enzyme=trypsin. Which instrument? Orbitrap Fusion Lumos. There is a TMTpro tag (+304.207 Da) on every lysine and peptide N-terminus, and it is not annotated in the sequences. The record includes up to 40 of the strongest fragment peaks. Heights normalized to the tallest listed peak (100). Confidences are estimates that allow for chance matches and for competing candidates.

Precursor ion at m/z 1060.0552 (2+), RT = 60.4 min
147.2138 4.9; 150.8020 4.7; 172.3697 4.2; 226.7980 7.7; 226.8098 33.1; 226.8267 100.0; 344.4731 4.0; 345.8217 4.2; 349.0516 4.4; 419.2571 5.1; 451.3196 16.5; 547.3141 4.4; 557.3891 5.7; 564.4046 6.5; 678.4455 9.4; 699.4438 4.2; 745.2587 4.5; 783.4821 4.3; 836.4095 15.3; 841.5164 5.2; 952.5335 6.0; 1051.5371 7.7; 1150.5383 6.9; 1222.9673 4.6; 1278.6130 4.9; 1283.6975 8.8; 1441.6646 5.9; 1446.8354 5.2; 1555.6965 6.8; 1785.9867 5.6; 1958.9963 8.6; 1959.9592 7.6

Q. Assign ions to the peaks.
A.
* 451.3196 = y1 +K
* 564.4046 = y2 +I
* 678.4455 = y3 +N
* 841.5164 = y4 +Y
* 1283.6975 = y7 +WQQ
* 419.2571 = b1 +N
* 547.3141 = b2 +Q
* 836.4095 = b5 +SSD
* 1150.5383 = b7 +WQ
* 1278.6130 = b8 +Q
* 1441.6646 = b9 +Y
* 1555.6965 = b10 +N
* 952.5335 = y5-NH3
* 1051.5371 = precursor-NH3^2+

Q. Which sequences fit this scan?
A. NQSSDWQQYNIK [0.99]

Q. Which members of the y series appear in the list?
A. y1, y2, y3, y4 and y7.

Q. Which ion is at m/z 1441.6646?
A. mz=1441.6646; ion=b9; description=the first 9 residues (NQSSDWQQY), charge 1+